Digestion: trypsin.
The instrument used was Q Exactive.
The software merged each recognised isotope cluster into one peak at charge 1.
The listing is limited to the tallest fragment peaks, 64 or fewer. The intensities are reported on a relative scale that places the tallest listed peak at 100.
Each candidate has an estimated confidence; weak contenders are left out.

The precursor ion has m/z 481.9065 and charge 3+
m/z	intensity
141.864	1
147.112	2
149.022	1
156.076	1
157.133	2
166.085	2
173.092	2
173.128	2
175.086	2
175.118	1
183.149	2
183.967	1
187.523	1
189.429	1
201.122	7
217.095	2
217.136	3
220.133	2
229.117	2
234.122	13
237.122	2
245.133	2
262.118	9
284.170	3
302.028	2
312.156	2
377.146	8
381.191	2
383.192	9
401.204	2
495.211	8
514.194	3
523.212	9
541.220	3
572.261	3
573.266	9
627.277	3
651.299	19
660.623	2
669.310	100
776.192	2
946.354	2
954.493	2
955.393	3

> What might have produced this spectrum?
NFDLTAIPCANHK (high)

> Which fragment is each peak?
| m/z | ion |
|---|---|
| 147.112 | y1 |
| 284.170 | y2 |
| 572.261 | y5 |
| 669.310 | y6 |
| 954.493 | y9 |
| 262.118 | b2 |
| 377.146 | b3 |
| 381.191 | y3-NH3 |
| 383.192 | y7-NH3(2+) |
| 573.266 | b5-H2O |
| 234.122 | a2 |
| 173.092 | int(TA) |
| 201.122 | int(DL-CO) |
| 229.117 | int(DL) |
| 401.204 | int(DLTA) |

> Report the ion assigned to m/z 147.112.
It is y1 at m/z 147.112: the last residue (K), charge 1+.

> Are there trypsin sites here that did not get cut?
No, none.

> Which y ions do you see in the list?
y1, y2, y5, y6 and y9.

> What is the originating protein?
Acetyl-CoA carboxylase 1 (ACACA, Q13085), residues 1388 to 1400.